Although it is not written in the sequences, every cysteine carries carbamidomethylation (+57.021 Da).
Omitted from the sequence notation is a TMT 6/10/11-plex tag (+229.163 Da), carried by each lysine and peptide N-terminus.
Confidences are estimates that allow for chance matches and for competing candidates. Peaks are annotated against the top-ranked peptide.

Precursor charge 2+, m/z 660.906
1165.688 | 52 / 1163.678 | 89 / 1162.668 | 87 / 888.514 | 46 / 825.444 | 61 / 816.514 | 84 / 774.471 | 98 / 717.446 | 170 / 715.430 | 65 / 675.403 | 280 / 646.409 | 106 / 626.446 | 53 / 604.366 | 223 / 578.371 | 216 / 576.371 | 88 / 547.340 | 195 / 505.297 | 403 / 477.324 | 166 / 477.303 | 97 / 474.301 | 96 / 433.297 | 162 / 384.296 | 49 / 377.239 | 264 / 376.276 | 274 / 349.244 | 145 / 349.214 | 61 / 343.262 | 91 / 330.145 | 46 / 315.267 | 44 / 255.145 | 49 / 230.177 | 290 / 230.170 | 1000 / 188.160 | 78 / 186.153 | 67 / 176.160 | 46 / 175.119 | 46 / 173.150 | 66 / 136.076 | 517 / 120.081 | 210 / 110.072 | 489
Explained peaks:
immonium F 120.081
whole tag 230.170
a1 349.244
y1 376.276
b1 377.239
y2 433.297
a2 477.303
b2 505.297
y3 547.340
a3 576.371
b3 604.366
y4 646.409
b4 675.403
y5 717.446
b5 774.471
y6 816.514
b6 888.514
Putative peptide: FQVAVNGK
Probability correct: 0.99
Share of listed intensity explained: 58%
Bond coverage: 7 of 7
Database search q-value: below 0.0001
Species: Homo sapiens
Precursor neutral mass: 1319.797 Da
Order not shown by the fragments: none

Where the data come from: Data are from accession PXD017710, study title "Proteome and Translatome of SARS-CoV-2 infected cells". Sample organism: Homo sapiens. Experimental condition: run type: fraction series; material: cells; fraction: 7. Peptides were produced with trypsin as the protease. How were the spectra acquired? On Q Exactive HF, using HCD.